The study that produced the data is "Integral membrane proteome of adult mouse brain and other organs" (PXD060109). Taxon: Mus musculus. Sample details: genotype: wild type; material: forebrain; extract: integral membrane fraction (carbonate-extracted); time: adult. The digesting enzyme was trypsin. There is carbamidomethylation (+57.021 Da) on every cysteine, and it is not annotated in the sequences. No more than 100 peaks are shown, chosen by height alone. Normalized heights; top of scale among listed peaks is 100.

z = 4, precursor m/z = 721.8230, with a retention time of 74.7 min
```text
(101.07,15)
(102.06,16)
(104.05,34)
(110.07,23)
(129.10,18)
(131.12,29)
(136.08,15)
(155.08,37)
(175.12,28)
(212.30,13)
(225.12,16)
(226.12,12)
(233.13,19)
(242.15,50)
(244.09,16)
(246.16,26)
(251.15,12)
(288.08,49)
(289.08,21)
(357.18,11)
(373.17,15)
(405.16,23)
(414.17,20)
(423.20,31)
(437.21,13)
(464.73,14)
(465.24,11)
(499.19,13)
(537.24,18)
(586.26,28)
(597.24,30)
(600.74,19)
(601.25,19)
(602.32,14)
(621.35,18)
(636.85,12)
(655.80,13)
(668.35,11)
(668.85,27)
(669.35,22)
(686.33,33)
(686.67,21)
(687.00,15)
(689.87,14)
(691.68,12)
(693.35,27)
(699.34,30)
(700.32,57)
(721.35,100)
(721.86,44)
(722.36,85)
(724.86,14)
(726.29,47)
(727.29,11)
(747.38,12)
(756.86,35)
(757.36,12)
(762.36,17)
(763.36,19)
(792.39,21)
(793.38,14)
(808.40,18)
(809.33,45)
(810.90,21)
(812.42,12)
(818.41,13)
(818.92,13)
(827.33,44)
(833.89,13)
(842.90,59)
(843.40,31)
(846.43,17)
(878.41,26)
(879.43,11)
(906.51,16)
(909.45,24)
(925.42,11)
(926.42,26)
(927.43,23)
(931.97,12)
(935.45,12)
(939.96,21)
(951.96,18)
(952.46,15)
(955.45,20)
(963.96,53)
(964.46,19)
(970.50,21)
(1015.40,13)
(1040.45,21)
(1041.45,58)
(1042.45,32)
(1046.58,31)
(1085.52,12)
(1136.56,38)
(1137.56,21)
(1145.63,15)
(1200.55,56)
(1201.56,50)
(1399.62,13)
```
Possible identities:
1) HLDACETMGNATAICSDKTGTLTM(ox)NR (99%)
Calculated mass: 2883.2619 Da; Mass error: +0.3 ppm; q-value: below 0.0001; Measured neutral mass: 2883.263 Da; Residues the ladder does not order: H1-L2, D3-A4, C15-K18, G20-L22, T23-N25
Marked peaks: y15^2+ at 842.90 | y12^2+ at 700.32 | y18^2+ at 963.96 | b6 at 726.29 | b7-H2O at 809.33 | b7 at 827.33 | y13^2+ at 756.86 | immonium M at 104.05 | y15^2+ iso1 at 843.40 | b5 at 597.24 | y1 at 175.12 | y17-H2O^2+ at 926.42 | y16^2+ at 878.41 | y8 at 909.45 | b7-H2O^2+ at 405.16 | immonium H at 110.07 | y14^2+ at 792.39 | y18-NH3^2+ at 955.45 | b7^2+ at 414.17 | y21^3+ at 763.36 | y18^2+ iso1 at 964.46 | b11^2+ iso1 at 601.25 | b11^2+ at 600.74 | y4 at 537.24 | y7 at 808.40 | immonium E at 102.06 | y13-CH4SO^2+ at 724.86 | b4 at 437.21 | b9 at 1015.40 | y12 at 1399.62 | y15-H2O^2+ at 833.89 | b2 at 251.15 | y17^2+ at 935.45 | y13^2+ iso1 at 757.36 | b6 iso1 at 727.29
Probable co-eluting peptide: IQDDGTLLYTM(ox)R, 2+, precursor 721.35. Ions: b2 at 242.15 | b3 at 357.18 | y3 at 423.20 | y4 at 586.26 | y5 at 699.34 | y8 at 970.50 | y10 at 1200.55